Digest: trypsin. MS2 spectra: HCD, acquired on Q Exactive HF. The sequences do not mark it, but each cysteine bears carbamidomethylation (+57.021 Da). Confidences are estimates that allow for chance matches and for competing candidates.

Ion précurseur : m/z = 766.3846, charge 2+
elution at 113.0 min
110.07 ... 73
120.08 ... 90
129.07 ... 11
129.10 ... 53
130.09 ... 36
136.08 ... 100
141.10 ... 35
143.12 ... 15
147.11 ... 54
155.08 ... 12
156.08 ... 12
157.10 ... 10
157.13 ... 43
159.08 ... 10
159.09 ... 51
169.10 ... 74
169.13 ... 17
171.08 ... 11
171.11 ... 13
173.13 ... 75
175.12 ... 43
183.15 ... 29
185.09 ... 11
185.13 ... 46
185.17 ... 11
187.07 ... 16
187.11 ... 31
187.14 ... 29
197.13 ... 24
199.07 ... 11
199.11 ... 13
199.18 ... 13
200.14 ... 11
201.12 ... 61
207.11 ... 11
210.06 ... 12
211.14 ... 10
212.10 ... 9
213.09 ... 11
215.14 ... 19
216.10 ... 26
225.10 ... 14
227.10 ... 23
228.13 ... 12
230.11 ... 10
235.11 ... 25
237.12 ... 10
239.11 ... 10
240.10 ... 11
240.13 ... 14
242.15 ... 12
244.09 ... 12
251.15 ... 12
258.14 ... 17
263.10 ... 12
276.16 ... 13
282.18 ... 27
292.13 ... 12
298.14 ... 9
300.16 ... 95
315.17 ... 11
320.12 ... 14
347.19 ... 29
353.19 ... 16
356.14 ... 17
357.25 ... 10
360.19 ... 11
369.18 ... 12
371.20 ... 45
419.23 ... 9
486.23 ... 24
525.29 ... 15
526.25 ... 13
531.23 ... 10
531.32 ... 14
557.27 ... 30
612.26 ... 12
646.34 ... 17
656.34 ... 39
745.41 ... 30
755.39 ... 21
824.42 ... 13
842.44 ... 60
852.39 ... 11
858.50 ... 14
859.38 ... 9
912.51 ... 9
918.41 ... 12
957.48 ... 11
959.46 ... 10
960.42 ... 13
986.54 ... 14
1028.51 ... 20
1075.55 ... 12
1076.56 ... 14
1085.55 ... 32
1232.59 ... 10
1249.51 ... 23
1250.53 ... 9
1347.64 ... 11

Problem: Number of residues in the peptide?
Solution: Peptide length = 14 residues.

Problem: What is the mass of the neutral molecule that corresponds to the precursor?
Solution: 1530.755 Da. Working: subtract the proton mass 1.00728 from the m/z, then multiply by 2.

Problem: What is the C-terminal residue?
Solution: K, that is, lysine.

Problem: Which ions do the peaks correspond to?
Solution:
immonium H: 110.07
immonium F: 120.08
y1-H2O: 129.10
y1-NH3: 130.09
y1: 147.11
a2: 157.13
immonium W: 159.09
b2: 185.13
b3: 300.16
internal DFG: 320.12
y3-H2O: 353.19
y3: 371.20
y4: 486.23
y5: 557.27
y6: 656.34
y7: 755.39
y8-H2O: 824.42
y8: 842.44
b9-H2O: 957.48
y9: 1028.51
y10: 1085.55
y12: 1347.64

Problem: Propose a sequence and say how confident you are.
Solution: LADFGWSVVADHSK
Estimated probability: 99%
Runners-up: none in contention

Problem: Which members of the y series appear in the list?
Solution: y1, y3, y4, y5, y6, y7, y8, y9, y10 and y12.

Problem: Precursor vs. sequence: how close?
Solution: Taking 766.3806 as the calculated m/z, the error equals +5.2 ppm.